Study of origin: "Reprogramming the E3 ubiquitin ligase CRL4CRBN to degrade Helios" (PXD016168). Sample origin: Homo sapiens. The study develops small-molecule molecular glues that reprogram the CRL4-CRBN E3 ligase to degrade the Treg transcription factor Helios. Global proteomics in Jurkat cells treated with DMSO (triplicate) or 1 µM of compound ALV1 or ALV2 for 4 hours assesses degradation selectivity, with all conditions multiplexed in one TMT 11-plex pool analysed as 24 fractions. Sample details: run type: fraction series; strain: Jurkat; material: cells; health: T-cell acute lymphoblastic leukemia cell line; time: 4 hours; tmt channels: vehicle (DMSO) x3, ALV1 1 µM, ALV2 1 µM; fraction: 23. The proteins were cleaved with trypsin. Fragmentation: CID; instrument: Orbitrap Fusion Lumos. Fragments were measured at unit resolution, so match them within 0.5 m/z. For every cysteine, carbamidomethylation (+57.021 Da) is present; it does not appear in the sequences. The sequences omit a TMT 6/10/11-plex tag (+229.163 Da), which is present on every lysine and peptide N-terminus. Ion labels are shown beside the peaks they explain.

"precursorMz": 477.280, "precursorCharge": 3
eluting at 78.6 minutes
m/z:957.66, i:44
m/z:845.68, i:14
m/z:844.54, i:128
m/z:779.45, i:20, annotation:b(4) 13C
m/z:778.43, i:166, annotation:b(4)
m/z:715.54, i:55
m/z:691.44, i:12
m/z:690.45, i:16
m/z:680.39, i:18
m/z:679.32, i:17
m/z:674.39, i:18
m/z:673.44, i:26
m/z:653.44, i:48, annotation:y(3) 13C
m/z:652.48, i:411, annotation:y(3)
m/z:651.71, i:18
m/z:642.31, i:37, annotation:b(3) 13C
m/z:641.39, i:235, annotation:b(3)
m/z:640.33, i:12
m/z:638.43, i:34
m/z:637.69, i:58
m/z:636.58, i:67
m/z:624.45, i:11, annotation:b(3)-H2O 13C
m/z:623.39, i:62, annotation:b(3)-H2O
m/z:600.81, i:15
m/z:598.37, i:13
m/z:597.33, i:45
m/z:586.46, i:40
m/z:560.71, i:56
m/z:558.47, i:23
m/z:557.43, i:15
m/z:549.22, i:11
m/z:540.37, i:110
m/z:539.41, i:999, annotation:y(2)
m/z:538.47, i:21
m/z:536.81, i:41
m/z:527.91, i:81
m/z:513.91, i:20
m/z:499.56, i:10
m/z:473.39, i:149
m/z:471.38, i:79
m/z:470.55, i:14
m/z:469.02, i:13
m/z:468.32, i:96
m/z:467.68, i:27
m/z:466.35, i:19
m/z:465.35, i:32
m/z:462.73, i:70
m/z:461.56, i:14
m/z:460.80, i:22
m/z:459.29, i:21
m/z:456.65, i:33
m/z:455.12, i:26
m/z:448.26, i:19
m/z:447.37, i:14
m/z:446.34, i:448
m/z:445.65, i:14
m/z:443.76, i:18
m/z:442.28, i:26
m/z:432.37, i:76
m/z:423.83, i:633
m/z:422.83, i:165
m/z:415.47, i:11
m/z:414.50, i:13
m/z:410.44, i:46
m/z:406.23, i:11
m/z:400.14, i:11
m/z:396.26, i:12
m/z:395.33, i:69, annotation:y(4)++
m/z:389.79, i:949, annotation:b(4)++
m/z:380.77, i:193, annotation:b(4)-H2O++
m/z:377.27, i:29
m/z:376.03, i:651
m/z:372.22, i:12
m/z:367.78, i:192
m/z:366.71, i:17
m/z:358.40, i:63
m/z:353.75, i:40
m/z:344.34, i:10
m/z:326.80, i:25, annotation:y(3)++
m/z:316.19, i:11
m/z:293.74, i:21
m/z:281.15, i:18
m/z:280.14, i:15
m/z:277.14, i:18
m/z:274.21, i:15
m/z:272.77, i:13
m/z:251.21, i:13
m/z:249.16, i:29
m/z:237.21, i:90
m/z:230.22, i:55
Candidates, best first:
* FYTHLYK [very high, 99%]
Theoretical neutral mass: 1428.8171 Da | Matched intensity: 42% | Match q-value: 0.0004 | From protein: Nucleolar complex protein 3 homolog (NOC3L, Q8WTT2) | Residues: 580-586 | Organism: Homo sapiens | Stretches of unproven order: F1-T3, Y6-K7